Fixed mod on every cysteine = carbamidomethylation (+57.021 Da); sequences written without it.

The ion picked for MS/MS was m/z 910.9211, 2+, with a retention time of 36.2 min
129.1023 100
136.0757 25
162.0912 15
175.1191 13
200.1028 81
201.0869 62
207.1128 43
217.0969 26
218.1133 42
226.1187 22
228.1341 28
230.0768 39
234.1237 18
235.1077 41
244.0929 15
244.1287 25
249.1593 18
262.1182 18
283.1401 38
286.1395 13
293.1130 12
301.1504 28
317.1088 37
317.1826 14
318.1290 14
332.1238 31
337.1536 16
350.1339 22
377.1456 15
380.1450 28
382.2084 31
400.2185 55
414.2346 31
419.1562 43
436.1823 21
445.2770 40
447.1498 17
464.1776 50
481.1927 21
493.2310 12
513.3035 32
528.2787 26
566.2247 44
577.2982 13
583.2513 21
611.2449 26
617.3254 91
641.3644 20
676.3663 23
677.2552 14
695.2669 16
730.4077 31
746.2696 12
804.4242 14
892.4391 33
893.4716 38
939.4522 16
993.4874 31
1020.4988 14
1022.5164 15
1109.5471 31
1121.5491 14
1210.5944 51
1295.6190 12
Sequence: FSDNFTSEYIGDKVQA, probability 99%
Molecular formula: C81H117N19O29 | Monoisotopic mass: 1819.8265 Da | Explained intensity: 59% | Backbone bonds with an ion: 12 of 15 | Organism: Roseburia intestinalis
Annotation:
* 218.11 = y2 +QA
* 317.18 = y3 +V
* 445.28 = y4 +K
* 617.33 = y6 +GD
* 730.41 = y7 +I
* 893.47 = y8 +Y
* 1022.52 = y9 +E
* 1109.55 = y10 +S
* 1210.59 = y11 +T
* 235.11 = b2 +FS
* 350.13 = b3 +D
* 464.18 = b4 +N
* 611.24 = b5 +F
* 200.10 = y2-H2O
* 201.09 = y2-NH3
* 217.10 = b2-H2O
* 332.12 = b3-H2O
* 447.15 = b4-NH3
* 695.27 = b6-NH3
* 207.11 = a2
* 436.18 = a4
* 583.25 = a5
* 286.14 = int. IGD
* 301.15 = int. GDK
* 317.11 = int. SDN
* 318.13 = int. TSE
* 377.15 = int. DNF
* 380.15 = int. SEY
* 400.22 = int. GDKV
* 414.23 = int. IGDK
* 481.19 = int. TSEY
* 493.23 = int. SEYI
* 136.08 = imm Y

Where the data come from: The sample derives from Roseburia intestinalis L1-82. The sample: strain: L1-82; genome: PRJNA30005; medium: YCFA with 0.5% acetylated galactoglucomannan; time: mid-exponential phase. Cleavage enzyme: trypsin. Mass spectrometer: Q Exactive. Fragmentation method: HCD.